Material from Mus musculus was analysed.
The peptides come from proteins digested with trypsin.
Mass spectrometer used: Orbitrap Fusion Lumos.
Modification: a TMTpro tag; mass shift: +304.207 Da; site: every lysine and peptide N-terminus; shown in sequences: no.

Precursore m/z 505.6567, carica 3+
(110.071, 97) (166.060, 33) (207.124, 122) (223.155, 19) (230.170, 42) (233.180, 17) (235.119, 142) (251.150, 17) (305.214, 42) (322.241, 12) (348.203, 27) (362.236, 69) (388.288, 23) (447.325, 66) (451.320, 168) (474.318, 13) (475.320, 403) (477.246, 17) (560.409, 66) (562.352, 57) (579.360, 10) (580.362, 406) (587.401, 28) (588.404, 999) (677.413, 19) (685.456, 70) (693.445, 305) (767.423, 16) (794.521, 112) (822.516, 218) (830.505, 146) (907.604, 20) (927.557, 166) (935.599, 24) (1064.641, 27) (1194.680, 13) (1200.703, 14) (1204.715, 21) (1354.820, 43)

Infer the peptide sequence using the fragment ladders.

A neutral mass of 1513.948 Da follows from the precursor at m/z 505.6567 with charge 3+.

y series from the C-terminal end, starting value H2O + H+ (19.018):
y1 451.320: +432.302 = K(+304.21)
y2 580.362: +129.042 = E
y3 693.445: +113.083 = L/I
y4 830.505: +137.060 = H
y5 927.557: +97.052 = P
Spacing between the final y ion and MH+: 587.40 = a stretch that the mass alone does not identify

b series, N-terminal end first, starting from the mass of a proton (1.007):
b1 362.236: +361.229 = G with the terminal +304.21
b2 475.320: +113.084 = L/I
b3 588.404: +113.084 = L/I
b4 685.456: +97.052 = P
b5 822.516: +137.060 = H
b6 935.599: +113.083 = L/I
b7 1064.641: +129.042 = E
Whole peptide (MH+, less water) minus the last b ion: 432.30 = K(+304.21)

For the matched peptide, GLLPHIEK, the calculated mass is 1513.948 Da. The ladders do not distinguish L from I.

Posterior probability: 99%
Fragment assignments: 110.071 immonium H | 207.124 internal PH-CO | 223.155 internal HI-CO | 235.119 internal PH | 251.150 internal HI | 305.214 cleaved tag | 348.203 internal LPH | 362.236 b1 | 447.325 a2 | 451.320 y1 | 475.320 b2 | 477.246 internal PHIE | 560.409 a3 | 562.352 y2-H2O | 580.362 y2 | 588.404 b3 | 685.456 b4 | 693.445 y3 | 794.521 a5 | 822.516 b5 | 830.505 y4 | 907.604 a6 | 927.557 y5 | 935.599 b6 | 1064.641 b7